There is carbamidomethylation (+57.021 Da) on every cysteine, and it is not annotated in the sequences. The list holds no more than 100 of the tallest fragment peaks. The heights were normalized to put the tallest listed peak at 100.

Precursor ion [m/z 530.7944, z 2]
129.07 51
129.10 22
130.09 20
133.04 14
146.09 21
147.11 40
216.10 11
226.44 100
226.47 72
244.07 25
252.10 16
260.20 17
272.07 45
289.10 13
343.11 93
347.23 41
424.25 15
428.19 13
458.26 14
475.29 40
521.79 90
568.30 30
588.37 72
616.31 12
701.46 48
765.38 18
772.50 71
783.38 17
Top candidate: QCALIQSIK
Conf.: very high
Modifications: only the fixed ones | Elemental formula: C45H81N13O14S | Calculated monoisotopic mass: 1059.5747 Da | Explained intensity: 67% | Bonds covered: 7 of 8 | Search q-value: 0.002 | Protein match: Collagen alpha-3(VI) chain (COL6A3, P12111) | Organism: Homo sapiens | Residues whose order the peaks leave open: Q1-C2
Annotated peaks:
b3-NH3 343.11
prec-H2O++ 521.79
y5 588.37
y7 772.50
y6 701.46
b2-NH3 272.07
y3 347.23
y1 147.11
y4 475.29
b5-H2O 568.30
y1-H2O 129.10
y1-NH3 130.09
y2 260.20
b7-H2O 783.38
y4-NH3 458.26
C(cam) immonium 133.04
b2 289.10
int. QS 216.10

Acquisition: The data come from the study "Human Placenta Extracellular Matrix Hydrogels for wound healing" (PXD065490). The specimen is from Homo sapiens. The sample: material: decellularized placental extracellular matrix. The enzyme used for digestion was trypsin. Which instrument? Orbitrap Exploris 480.